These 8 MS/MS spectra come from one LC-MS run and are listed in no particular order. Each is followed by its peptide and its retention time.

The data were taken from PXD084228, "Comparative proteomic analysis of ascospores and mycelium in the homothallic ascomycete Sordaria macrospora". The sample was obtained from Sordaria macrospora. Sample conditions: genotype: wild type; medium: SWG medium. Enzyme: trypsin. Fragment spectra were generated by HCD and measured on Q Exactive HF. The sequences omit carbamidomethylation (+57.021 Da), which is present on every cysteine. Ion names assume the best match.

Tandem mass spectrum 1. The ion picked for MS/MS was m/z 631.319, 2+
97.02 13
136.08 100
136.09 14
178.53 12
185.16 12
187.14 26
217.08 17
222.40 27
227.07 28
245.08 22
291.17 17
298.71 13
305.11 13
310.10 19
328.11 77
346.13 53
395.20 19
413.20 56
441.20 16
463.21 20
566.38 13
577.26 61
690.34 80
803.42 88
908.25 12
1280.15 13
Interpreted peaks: 291.17 y3, 463.21 y5, 577.26 y6, 690.34 y7, 803.42 y8, 245.08 b2, 346.13 b3, 227.07 b2-H2O, 328.11 b3-H2O, 441.20 b4-H2O, 217.08 a2
Hits:
- EDTIILNGDGSK, 99%
Eluted at 25.5 min

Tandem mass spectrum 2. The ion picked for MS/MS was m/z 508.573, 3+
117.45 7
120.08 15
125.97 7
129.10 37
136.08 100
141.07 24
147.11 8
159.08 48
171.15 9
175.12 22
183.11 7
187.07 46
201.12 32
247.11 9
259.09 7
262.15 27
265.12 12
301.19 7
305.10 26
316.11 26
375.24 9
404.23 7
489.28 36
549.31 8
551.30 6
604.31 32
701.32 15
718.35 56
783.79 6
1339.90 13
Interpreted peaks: 175.12 y1, 262.15 y2, 375.24 y3, 489.28 y4, 604.31 y5, 718.35 y6, 187.07 b2, 316.11 b3, 701.32 y6-NH3, 159.08 a2, 201.12 internal-LS, 259.09 internal-EE, 136.08 Y immonium
Hits:
- GEEVEYVNDNLSR, 99%
Eluted at 27.5 min

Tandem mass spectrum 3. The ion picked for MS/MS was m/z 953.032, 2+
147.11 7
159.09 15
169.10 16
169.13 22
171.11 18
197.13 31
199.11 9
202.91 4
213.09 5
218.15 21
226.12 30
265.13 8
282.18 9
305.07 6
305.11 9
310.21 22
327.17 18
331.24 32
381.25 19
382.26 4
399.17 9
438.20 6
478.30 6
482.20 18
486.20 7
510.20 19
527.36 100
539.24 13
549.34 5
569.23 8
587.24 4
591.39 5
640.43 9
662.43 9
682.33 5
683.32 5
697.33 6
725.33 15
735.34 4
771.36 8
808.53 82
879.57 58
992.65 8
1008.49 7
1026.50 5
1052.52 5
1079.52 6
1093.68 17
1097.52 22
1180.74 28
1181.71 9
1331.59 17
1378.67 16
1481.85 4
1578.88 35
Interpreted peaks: 147.11 y1, 218.15 y2, 331.24 y3, 527.36 y5, 640.43 y6, 808.53 y8, 879.57 y9, 992.65 y10, 1093.68 y11, 1180.74 y12, 1481.85 y14, 1578.88 y15, 199.11 b2, 327.17 b3, 539.24 b5, 725.33 b6, 1026.50 b9, 1097.52 b10, 1008.49 b9-H2O, 1079.52 b10-H2O, 171.11 a2, 697.33 a6, 169.10 internal-AP, 169.13 internal-PV-CO, 197.13 internal-PV, 213.09 internal-PD, 226.12 internal-PQ, 282.18 internal-IAP, 310.21 internal-LPV, 381.25 internal-ALPV, 399.17 internal-PDW, 438.20 internal-PQPD, 478.30 internal-PALPV, 486.20 internal-PDWS, 587.24 internal-PDWST, 591.39 internal-PALPVL, 159.09 W immonium
Hits:
- TPQPDWSTIAPALPVLAK, 99%
Eluted at 73.9 min

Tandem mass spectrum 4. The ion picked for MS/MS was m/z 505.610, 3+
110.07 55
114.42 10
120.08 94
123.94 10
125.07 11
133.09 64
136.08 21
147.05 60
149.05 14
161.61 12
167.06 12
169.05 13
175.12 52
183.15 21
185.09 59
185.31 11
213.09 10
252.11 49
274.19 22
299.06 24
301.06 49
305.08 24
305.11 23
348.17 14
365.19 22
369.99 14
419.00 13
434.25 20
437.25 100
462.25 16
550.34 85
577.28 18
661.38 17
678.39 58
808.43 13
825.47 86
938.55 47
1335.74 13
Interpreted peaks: 175.12 y1, 274.19 y2, 437.25 y3, 550.34 y4, 678.39 y5, 825.47 y6, 938.55 y7, 213.09 b2, 577.28 b5, 661.38 y5-NH3, 808.43 y6-NH3, 185.09 a2, 252.11 internal-NH, 365.19 internal-INH, 462.25 internal-PINH, 110.07 H immonium, 120.08 F immonium, 136.08 Y immonium
Hits:
- DPINHLFQLYVR, 99%
Eluted at 60.6 min

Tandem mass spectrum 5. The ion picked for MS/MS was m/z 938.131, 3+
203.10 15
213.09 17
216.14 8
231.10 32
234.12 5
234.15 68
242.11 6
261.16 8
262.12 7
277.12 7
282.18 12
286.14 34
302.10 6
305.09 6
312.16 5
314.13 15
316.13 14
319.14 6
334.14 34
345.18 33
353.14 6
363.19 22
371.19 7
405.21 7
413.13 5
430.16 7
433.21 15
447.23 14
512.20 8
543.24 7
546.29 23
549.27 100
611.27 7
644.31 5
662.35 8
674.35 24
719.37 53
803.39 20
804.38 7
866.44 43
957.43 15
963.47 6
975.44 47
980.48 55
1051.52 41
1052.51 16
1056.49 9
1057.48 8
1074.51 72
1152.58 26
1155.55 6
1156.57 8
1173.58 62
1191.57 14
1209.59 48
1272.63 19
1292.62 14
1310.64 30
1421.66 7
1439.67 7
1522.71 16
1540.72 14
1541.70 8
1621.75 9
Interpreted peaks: 234.15 y2, 363.19 y3, 549.27 y4, 662.35 y5, 719.37 y6, 866.44 y7, 980.48 y8, 1051.52 y9, 1152.58 y10, 1209.59 y11, 1310.64 y12, 1439.67 y13, 1540.72 y14, 286.14 b3, 433.21 b4, 546.29 b5, 674.35 b6, 803.39 b7, 975.44 b9, 1074.51 b10, 1173.58 b11, 216.14 y2-H2O, 345.18 y3-H2O, 1191.57 y11-H2O, 1292.62 y12-H2O, 1421.66 y13-H2O, 1522.71 y14-H2O, 957.43 b9-H2O, 1056.49 b10-H2O, 1057.48 b10-NH3, 405.21 a4, 203.10 internal-TE-CO, 213.09 internal-TE-H2O, 231.10 internal-TE, 234.12 internal-NF-CO, 261.16 internal-FL, 262.12 internal-NF, 277.12 internal-EF, 302.10 internal-EGD, 316.13 internal-WE, 319.14 internal-NFG, 334.14 internal-GEF, 371.19 internal-LQE, 430.16 internal-QEGD, 447.23 internal-GEFL
Hits:
- VGEFLQEGDVVVTETGTANFGIWESK, 99%
Eluted at 76.2 min

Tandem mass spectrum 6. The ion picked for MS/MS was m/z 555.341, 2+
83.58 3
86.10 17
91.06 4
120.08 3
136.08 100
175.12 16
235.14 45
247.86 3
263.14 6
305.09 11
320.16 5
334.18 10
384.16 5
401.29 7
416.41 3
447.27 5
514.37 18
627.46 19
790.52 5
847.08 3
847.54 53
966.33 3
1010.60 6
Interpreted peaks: 175.12 y1, 401.29 y3, 514.37 y4, 627.46 y5, 790.52 y6, 847.54 y7, 1010.60 y8, 263.14 b2, 320.16 b3, 235.14 a2, 334.18 internal-GYI, 384.16 internal-YGY, 86.10 L/I immonium, 136.08 Y immonium
Hits:
- VYGYIIILR, 99%
Eluted at 56.8 min

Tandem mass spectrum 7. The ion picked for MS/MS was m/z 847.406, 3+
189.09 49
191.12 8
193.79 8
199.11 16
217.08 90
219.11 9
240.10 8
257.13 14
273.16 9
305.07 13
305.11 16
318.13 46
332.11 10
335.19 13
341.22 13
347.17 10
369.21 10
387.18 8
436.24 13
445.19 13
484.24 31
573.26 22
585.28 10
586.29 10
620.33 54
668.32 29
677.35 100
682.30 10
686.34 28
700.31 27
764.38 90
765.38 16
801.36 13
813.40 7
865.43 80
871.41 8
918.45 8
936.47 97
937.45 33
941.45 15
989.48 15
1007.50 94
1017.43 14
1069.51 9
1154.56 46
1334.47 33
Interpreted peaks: 335.19 y3, 436.24 y4, 620.33 y6, 677.35 y7, 764.38 y8, 865.43 y9, 936.47 y10, 1007.50 y11, 1154.56 y12, 217.08 b2, 318.13 b3, 573.26 b6, 686.34 b7, 801.36 b8, 1017.43 b10, 918.45 y10-H2O, 989.48 y11-H2O, 668.32 b7-H2O, 189.09 a2, 191.12 internal-FA-CO, 199.11 internal-TP, 219.11 internal-FA, 257.13 internal-QQ, 332.11 internal-DTD, 369.21 internal-PTGL, 445.19 internal-LDTD, 484.24 internal-PTGLD
Hits:
- SETPTGLDTDLQQFAATSGPSTSTK, 99%
Eluted at 53.2 min

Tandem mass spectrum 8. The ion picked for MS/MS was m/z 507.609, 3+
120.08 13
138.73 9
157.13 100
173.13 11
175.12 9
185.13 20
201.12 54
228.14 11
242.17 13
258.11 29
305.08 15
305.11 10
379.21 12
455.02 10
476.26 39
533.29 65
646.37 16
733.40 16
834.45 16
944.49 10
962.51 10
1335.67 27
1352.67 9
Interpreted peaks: 175.12 y1, 379.21 y3, 476.26 y4, 533.29 y5, 646.37 y6, 733.40 y7, 834.45 y8, 962.51 y9, 185.13 b2, 944.49 y9-H2O, 157.13 a2, 173.13 internal-IS-CO, 201.12 internal-IS, 120.08 F immonium
Hits:
- AISSTVQTSLGPFGR, 99%
Eluted at 43.1 min